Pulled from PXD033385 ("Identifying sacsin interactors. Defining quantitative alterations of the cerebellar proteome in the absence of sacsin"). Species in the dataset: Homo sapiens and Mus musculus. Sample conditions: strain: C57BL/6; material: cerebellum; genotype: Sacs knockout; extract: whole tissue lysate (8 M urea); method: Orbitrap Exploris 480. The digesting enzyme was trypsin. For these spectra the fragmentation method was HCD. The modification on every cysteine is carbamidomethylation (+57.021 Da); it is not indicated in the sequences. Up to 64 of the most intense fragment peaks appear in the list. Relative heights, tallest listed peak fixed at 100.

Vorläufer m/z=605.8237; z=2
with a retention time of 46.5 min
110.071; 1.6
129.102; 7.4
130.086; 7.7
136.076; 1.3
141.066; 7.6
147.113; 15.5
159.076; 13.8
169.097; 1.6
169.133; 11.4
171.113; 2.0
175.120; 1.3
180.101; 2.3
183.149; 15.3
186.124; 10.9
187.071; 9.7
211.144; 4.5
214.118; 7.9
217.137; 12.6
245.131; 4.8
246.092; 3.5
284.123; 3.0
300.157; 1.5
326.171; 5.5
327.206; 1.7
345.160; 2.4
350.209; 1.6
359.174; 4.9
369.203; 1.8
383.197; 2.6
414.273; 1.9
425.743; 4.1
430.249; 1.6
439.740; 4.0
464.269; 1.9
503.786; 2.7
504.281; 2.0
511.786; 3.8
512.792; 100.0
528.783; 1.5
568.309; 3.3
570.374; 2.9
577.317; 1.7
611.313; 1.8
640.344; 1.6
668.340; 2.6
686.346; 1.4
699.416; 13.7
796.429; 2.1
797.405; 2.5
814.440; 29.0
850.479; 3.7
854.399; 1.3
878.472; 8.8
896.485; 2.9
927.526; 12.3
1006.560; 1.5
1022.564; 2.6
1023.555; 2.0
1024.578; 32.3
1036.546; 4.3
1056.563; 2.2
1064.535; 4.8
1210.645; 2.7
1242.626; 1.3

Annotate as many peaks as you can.
129.102 is y1-H2O; 130.086 is y1-NH3; 147.113 is y1; 159.076 is a2; 183.149 is int(PI-CO); 187.071 is b2; 211.144 is int(PI); 284.123 is b3; 326.171 is int(PID); 350.209 is y6++; 414.273 is y4; 464.269 is y8++; 503.786 is y9-H2O++; 504.281 is y9-NH3++; 512.792 is y9++; 568.309 is y10-H2O++; 570.374 is y5; 577.317 is y10++; 611.313 is int(PIDER); 668.340 is int(PIDERG); 699.416 is y6; 796.429 is y7-H2O; 814.440 is y7; 854.399 is b8; 927.526 is y8; 1006.560 is y9-H2O; 1024.578 is y9; 1036.546 is a10; 1064.535 is b10; 1210.645 is precursor

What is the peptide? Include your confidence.
#1 GEPIDERGPIK (prob. 0.99)

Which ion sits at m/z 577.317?
m/z 577.317 is labelled y10++, which refers to the last 10 residues (EPIDERGPIK), charge 2+.

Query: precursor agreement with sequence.
That is an error of -2.1 ppm, since the calculated m/z is 605.8250.